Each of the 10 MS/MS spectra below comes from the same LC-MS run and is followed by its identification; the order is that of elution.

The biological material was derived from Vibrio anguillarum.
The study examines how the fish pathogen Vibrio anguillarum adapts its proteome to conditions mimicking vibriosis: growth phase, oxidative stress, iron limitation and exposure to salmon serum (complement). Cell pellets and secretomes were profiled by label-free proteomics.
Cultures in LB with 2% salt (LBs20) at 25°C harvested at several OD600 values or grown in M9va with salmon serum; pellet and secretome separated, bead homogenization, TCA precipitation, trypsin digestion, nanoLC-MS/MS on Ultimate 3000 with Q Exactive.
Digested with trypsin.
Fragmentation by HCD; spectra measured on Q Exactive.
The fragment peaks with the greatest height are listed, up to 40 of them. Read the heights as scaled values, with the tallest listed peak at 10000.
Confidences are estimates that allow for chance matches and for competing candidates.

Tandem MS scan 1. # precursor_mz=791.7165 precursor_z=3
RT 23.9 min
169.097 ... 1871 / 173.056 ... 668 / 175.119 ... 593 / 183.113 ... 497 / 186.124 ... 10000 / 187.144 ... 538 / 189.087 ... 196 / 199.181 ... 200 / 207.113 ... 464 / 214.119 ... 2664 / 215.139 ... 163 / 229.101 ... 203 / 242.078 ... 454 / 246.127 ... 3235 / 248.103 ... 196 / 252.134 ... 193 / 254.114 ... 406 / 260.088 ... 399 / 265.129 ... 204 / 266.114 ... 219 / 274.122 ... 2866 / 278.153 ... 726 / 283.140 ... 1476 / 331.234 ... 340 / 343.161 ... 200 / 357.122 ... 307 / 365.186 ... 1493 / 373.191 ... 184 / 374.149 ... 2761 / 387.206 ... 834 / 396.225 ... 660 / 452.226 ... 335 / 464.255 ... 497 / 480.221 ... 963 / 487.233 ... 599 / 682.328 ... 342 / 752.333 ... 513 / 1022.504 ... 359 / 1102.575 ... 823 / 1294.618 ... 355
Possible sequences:
  NVC[Carbamidomethyl]LIPSSAHGTNPATASMVSMK: probable
Elemental formula: C98H165N29O33S3
Explained intensity: 79%
Peak identities: {"169.097": "internal PA", "186.124": "a2", "214.119": "b2", "246.127": "internal C[Carbamidomethyl]L-CO", "274.122": "internal C[Carbamidomethyl]L", "278.153": "y2", "283.140": "internal NPA", "343.161": "internal PSSA", "357.122": "b3-NH3", "365.186": "y3", "373.191": "internal VC[Carbamidomethyl]L", "374.149": "b3", "387.206": "internal C[Carbamidomethyl]LI", "464.255": "y4", "480.221": "internal PSSAH", "487.233": "b4", "682.328": "y6", "1022.504": "y10", "1294.618": "y13"}

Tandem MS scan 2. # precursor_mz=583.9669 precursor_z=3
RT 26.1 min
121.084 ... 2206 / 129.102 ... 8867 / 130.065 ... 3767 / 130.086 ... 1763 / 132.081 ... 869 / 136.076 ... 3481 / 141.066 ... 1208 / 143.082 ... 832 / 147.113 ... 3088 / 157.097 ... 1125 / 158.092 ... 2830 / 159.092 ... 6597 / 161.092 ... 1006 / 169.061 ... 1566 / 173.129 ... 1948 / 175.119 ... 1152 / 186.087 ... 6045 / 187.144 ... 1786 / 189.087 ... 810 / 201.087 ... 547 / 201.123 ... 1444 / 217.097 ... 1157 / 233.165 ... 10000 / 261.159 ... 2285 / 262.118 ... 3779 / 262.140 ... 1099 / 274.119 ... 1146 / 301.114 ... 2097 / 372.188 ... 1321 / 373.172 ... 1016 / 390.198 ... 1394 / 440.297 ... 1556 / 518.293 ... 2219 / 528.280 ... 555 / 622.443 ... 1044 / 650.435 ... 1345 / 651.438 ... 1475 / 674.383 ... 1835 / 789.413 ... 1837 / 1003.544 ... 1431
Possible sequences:
  IFNADWTIDGVKQDK: secure
Elemental formula: C79H120N20O25
Explained intensity: 51%
Peak identities: {"129.102": "y1-H2O", "130.086": "y1-NH3", "147.113": "y1", "159.092": "imm W", "233.165": "a2", "261.159": "b2", "262.140": "y2", "301.114": "internal NAD", "372.188": "y3-H2O", "373.172": "y3-NH3", "390.198": "y3", "518.293": "y4", "674.383": "y6", "789.413": "y7", "1003.544": "y9"}

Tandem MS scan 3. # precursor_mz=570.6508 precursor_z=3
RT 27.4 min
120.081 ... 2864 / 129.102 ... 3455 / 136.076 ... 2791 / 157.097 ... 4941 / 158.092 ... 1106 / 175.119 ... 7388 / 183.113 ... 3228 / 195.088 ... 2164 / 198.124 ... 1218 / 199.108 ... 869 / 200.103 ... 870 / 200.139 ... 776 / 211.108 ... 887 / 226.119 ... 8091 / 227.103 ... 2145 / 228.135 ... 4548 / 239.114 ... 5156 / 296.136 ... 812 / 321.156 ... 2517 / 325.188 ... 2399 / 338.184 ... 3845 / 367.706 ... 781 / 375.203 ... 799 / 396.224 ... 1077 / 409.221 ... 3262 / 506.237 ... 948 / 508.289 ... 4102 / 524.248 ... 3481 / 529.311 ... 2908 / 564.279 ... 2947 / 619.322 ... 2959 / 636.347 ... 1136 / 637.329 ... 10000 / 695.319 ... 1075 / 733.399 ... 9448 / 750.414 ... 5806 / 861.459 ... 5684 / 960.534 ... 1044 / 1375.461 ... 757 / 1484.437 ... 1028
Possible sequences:
  THGIDLIVGAPQVAYR: secure
Elemental formula: C77H124N22O22
Explained intensity: 83%
Peak identities: {"129.102": "internal VG-CO", "136.076": "imm Y", "157.097": "internal VG", "158.092": "y1-NH3", "175.119": "y1", "195.088": "internal HG", "198.124": "internal PQ-CO", "200.139": "internal QV-CO", "226.119": "internal PQ", "228.135": "internal QV", "239.114": "b2", "296.136": "b3", "321.156": "y2-NH3", "325.188": "internal PQV", "338.184": "y2", "396.224": "internal APQV", "409.221": "b4", "506.237": "b5-H2O", "508.289": "y4", "524.248": "b5", "619.322": "b6-H2O", "636.347": "y5", "637.329": "b6", "733.399": "y6", "750.414": "b7", "861.459": "y8", "960.534": "y9"}

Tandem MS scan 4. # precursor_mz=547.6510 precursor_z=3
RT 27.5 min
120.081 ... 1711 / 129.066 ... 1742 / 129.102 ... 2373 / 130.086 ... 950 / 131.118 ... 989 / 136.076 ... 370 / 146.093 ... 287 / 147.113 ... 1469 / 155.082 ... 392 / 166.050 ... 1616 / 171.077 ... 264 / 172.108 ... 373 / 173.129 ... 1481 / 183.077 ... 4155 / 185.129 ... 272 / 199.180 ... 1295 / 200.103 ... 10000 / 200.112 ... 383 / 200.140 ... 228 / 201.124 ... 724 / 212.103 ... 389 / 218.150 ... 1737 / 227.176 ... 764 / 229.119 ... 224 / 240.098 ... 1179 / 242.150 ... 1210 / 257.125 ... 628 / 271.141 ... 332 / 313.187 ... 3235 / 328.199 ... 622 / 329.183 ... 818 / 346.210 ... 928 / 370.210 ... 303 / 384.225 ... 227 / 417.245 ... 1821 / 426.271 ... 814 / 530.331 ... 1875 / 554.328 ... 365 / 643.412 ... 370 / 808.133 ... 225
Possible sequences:
  AQILQQAGTSILAQAK: secure
Elemental formula: C71H125N21O23
Explained intensity: 81%
Peak identities: {"129.066": "internal AG", "129.102": "y1-H2O", "130.086": "y1-NH3", "147.113": "y1", "172.108": "a2", "183.077": "b2-NH3", "185.129": "internal LA", "199.180": "internal IL-CO", "200.103": "b2", "200.140": "y2-H2O", "201.124": "y2-NH3", "218.150": "y2", "227.176": "internal IL", "242.150": "internal QI", "257.125": "internal QQ", "271.141": "internal AQA", "313.187": "b3", "328.199": "y3-H2O", "329.183": "y3-NH3", "346.210": "y3", "370.210": "internal LQQ", "384.225": "internal LAQA", "417.245": "y4", "426.271": "b4", "530.331": "y5", "554.328": "b5", "643.412": "y6"}

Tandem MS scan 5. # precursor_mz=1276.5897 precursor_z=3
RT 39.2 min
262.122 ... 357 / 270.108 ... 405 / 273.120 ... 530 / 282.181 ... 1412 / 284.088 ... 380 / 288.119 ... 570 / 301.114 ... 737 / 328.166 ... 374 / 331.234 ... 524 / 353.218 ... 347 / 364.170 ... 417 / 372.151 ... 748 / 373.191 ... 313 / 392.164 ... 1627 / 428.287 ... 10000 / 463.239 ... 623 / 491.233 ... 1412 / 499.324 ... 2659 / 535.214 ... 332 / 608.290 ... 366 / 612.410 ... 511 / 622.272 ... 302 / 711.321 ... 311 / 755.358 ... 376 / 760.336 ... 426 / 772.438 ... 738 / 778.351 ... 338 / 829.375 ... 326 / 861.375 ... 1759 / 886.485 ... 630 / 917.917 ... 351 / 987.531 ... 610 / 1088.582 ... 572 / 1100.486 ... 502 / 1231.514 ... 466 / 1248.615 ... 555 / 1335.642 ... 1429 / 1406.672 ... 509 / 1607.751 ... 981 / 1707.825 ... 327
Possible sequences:
  DATPM[Oxidation]FVMGVNHASYAGQDIVSNASC[Carbamidomethyl]TTNC[Carbamidomethyl]LAPIAK: probable
Elemental formula: C161H255N45O55S4
Explained intensity: 79%
Peak identities: {"270.108": "b3-H2O", "273.120": "internal SNA", "282.181": "internal LAP", "288.119": "b3", "301.114": "internal GQD", "331.234": "y3", "353.218": "internal APIA", "372.151": "internal AGQD", "392.164": "internal PM[Oxidation]F", "428.287": "y4", "491.233": "internal PM[Oxidation]FV", "499.324": "y5", "612.410": "y6", "622.272": "internal PM[Oxidation]FVM", "760.336": "b7-H2O", "772.438": "y7", "778.351": "b7", "886.485": "y8", "987.531": "y9", "1088.582": "y10", "1248.615": "y11", "1335.642": "y12", "1406.672": "y13", "1607.751": "y15"}

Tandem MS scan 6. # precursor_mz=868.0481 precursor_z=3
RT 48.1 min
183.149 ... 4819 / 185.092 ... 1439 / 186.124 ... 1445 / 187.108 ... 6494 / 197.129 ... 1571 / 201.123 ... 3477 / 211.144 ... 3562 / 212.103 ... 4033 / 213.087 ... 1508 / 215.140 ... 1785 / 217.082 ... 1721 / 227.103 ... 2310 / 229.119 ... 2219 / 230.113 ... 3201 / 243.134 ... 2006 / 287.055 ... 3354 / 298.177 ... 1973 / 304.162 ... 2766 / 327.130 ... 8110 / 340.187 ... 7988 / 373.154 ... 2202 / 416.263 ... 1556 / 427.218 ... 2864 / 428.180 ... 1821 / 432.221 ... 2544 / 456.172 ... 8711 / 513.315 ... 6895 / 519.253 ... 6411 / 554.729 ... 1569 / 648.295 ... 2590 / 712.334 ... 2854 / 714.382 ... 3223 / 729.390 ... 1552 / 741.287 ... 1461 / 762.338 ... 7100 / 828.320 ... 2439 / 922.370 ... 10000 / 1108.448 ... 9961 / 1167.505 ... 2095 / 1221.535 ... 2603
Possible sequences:
  DVPNDEPGMSPLEIWC[Carbamidomethyl]NESQER: probable
Elemental formula: C108H164N30O41S2
Explained intensity: 57%
Peak identities: {"187.108": "a2", "298.177": "internal SPL", "304.162": "y2", "327.130": "internal PND", "340.187": "internal PLE", "373.154": "internal PGMS", "427.218": "internal SPLE", "432.221": "y3", "456.172": "internal PNDE", "519.253": "y4", "554.729": "y8²⁺", "648.295": "y5", "762.338": "y6", "922.370": "y7", "1108.448": "y8", "1221.535": "y9"}

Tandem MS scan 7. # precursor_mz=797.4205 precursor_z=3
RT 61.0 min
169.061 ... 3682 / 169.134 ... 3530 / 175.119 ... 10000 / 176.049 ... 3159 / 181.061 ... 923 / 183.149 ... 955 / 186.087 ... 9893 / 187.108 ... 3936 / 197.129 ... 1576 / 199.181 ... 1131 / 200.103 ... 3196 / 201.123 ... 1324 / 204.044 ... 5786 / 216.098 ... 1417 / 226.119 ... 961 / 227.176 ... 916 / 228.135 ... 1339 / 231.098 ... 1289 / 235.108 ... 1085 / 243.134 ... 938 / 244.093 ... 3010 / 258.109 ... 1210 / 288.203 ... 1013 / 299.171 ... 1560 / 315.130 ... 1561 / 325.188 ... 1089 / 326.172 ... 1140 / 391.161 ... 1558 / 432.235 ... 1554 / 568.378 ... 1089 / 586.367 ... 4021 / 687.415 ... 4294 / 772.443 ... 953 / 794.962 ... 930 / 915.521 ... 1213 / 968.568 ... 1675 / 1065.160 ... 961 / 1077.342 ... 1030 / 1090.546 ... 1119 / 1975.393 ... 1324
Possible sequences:
  GQLTEILMAQDFQDLTGQIIR: probable
Elemental formula: C104H172N28O34S
Explained intensity: 43%
Peak identities: {"169.061": "b2-NH3", "175.119": "y1", "186.087": "b2", "288.203": "y2", "299.171": "b3", "315.130": "internal AQD", "391.161": "internal QDF", "586.367": "y5", "687.415": "y6", "915.521": "y8"}

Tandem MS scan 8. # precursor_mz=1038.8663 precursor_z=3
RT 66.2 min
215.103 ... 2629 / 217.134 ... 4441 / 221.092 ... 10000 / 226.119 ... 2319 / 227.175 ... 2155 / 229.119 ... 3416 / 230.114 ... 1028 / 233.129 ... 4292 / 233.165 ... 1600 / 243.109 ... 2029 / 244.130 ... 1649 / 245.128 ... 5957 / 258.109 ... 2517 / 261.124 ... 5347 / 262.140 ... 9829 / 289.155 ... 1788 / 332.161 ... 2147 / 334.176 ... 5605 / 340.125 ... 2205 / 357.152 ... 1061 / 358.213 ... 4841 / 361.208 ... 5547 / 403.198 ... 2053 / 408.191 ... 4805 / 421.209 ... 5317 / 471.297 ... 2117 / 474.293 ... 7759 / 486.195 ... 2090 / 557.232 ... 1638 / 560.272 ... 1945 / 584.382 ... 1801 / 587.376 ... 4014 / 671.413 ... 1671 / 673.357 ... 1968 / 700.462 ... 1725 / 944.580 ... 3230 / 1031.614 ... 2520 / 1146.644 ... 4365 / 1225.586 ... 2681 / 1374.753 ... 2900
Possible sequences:
  GYLSPYFINNQEAGSVDLDSPFILLVDK: probable
Elemental formula: C144H216N32O45
Explained intensity: 87%
Peak identities: {"215.103": "internal VD", "217.134": "internal PF-CO", "221.092": "b2", "227.175": "internal IL", "229.119": "internal DL", "230.114": "internal QE-CO", "233.129": "internal PY-CO", "243.109": "internal NQ", "244.130": "y2-H2O", "245.128": "internal PF", "258.109": "internal QE", "261.124": "internal PY", "262.140": "y2", "332.161": "internal SPF", "334.176": "b3", "357.152": "internal NNQ", "358.213": "internal PFI", "361.208": "y3", "403.198": "b4-H2O", "408.191": "internal PYF", "421.209": "b4", "471.297": "internal PFIL", "474.293": "y4", "486.195": "internal NNQE", "584.382": "internal PFILL", "587.376": "y5", "700.462": "y6", "944.580": "y8", "1031.614": "y9", "1146.644": "y10", "1374.753": "y12"}

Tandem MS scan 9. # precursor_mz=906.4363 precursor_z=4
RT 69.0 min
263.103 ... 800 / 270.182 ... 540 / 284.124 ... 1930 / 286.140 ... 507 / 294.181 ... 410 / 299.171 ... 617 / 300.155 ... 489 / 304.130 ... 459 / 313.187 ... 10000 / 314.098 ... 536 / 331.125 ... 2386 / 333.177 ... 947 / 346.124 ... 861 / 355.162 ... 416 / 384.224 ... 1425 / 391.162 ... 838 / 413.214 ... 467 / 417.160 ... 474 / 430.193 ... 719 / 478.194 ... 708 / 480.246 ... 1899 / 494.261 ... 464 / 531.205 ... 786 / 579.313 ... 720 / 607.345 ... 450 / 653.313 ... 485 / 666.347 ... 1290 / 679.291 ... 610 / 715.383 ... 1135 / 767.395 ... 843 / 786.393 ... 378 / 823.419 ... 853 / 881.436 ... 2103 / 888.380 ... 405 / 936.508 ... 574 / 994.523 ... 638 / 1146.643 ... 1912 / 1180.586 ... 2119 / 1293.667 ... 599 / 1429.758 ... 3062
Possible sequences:
  ASENEFAGVLGYTEDAVVSQDFIGEINTSVFDAK: probable
Elemental formula: C160H240N38O58
Explained intensity: 42%
Peak identities: {"270.182": "internal GVL", "286.140": "internal DAV", "300.155": "internal IGE", "331.125": "internal SEN", "333.177": "y3", "346.124": "internal TED", "391.162": "internal NEF", "417.160": "internal TEDA", "430.193": "internal VSQD", "478.194": "internal SQDF", "480.246": "y4", "531.205": "b5", "579.313": "y5", "666.347": "y6", "767.395": "y7", "881.436": "y8", "888.380": "b9-NH3", "994.523": "y9", "1180.586": "y11", "1293.667": "y12"}

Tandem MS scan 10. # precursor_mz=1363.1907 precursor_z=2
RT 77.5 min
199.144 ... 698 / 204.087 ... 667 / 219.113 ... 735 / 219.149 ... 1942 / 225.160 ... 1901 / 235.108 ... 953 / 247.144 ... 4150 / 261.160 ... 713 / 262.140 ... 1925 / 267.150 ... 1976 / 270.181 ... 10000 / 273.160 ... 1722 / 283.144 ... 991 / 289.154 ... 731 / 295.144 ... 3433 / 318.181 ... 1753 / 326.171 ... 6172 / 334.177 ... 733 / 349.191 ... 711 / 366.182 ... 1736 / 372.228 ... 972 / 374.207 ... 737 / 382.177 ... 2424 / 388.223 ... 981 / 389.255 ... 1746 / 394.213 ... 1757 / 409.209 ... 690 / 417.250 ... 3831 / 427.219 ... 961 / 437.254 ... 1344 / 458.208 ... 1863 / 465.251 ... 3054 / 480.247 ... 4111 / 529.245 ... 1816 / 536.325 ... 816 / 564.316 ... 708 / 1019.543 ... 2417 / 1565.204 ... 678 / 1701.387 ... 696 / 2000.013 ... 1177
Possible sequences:
  AVVFFYPLDFTFVC[Carbamidomethyl]PSELIAFDK: probable
Elemental formula: C134H189N25O34S
Explained intensity: 49%
Peak identities: {"262.140": "y2", "270.181": "b3", "326.171": "internal PLD", "374.207": "internal YPL", "389.255": "a4", "394.213": "internal VFF", "409.209": "y3", "417.250": "b4", "427.219": "internal PSEL", "458.208": "internal FFY", "480.247": "y4", "536.325": "a5", "564.316": "b5", "1019.543": "y9"}